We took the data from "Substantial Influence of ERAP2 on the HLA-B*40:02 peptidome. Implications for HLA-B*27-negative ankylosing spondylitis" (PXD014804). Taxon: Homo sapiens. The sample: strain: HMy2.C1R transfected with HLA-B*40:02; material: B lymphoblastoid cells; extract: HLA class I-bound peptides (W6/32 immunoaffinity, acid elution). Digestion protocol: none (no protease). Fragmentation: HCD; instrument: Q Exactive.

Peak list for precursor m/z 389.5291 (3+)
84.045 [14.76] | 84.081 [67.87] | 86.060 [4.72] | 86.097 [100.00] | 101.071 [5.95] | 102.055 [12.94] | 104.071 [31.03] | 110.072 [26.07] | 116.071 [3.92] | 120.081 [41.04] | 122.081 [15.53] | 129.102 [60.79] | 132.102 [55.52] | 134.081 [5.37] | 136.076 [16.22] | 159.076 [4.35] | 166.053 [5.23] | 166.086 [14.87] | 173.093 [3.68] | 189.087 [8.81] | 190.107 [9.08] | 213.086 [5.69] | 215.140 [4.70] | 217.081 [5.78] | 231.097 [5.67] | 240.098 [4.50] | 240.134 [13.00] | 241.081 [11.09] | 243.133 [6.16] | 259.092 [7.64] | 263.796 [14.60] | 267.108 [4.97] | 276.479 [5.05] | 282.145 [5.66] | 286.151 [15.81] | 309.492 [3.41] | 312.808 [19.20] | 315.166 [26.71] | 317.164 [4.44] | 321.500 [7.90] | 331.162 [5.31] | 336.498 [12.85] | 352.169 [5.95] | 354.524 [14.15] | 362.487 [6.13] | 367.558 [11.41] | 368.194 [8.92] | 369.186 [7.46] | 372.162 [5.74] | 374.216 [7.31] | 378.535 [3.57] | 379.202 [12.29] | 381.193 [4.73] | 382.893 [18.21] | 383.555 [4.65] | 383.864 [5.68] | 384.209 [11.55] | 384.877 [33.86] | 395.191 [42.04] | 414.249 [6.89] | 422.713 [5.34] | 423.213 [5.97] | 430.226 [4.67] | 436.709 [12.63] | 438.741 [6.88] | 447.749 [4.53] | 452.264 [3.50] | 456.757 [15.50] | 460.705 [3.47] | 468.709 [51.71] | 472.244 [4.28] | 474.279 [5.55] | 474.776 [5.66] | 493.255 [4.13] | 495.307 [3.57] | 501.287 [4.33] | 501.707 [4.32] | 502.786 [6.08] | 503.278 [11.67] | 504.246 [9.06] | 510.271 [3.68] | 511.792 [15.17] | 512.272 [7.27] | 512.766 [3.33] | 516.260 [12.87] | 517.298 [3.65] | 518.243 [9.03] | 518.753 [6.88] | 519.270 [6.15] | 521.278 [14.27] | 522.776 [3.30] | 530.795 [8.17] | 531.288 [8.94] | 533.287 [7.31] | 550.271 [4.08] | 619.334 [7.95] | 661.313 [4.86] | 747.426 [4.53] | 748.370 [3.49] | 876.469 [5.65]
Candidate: HERTHQM(ox)VL
Assignment confidence: near certain
Could also be: none found
PTMs: oxidation on M7
Elemental formula: C48H79N17O15S
Precursor error: -0.6 ppm
Intensity explained: 28%
Bond coverage: 6 of 8
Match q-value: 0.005
Precursor neutral mass: 1165.565 Da
Order not shown by the fragments: H1-E2, T4-H5
Peak annotations:
132.102 → y1
267.108 → b2
423.213 → b3
661.313 → b5
331.162 → b5 2+
395.191 → b6 2+
468.709 → b7 2+
518.243 → b8 2+
368.194 → p-CH4SO 3+
84.045 → imm. E-H2O
86.097 → imm. L/I
101.071 → imm. Q
102.055 → imm. E
110.072 → imm. H